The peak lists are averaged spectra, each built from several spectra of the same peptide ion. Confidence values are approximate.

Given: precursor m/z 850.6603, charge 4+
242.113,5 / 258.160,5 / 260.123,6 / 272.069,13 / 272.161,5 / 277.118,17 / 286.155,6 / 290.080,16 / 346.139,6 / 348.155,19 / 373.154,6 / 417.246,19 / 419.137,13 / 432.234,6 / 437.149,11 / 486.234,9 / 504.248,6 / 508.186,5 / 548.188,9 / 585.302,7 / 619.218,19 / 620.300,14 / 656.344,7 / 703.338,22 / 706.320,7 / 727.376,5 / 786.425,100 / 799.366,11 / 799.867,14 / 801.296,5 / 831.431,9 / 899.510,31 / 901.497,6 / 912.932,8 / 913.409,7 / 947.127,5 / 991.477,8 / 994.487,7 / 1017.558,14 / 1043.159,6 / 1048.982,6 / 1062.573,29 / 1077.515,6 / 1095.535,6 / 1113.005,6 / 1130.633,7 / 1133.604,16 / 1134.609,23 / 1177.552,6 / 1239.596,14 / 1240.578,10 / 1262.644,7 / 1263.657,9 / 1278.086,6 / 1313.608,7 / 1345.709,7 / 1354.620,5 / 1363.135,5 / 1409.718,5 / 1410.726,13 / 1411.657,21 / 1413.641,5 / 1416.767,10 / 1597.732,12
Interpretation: AVTGTMLVAAMKEDGVN[Deamidated]IWGDGSTYKGNDIER (90%)
Theoretical neutral mass: 3398.6123 Da
Bond coverage: 15 of 31
Species: Escherichia coli
Stretches of unproven order: A1-T3, G4-M6, L7-M11, K12-E13, G15-V16, N17-I18, G22-S23, G27-D29, I30-R32
Assignments: 703.338 -> y6, 1411.657 -> y13, 417.246 -> y3, 1239.596 -> y11, 799.867 -> y14++ isotope, 620.300 -> y11++, 1597.732 -> y14, 799.366 -> y14++, 831.431 -> y7, 991.477 -> y18++, 913.409 -> y16++, 656.344 -> b7-H2O, 994.487 -> y8, 706.320 -> y13++, 1077.515 -> y9-H2O, 1095.535 -> y9, 1048.982 -> y19++, 286.155 -> y2-H2O, 1177.552 -> y21++, 260.123 -> internal TGT, 272.161 -> b3, 947.127 -> y26+++, 1354.620 -> y12, 242.113 -> internal TGT-H2O

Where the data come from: The sample originates from Escherichia coli. Fragment ions were generated by HCD.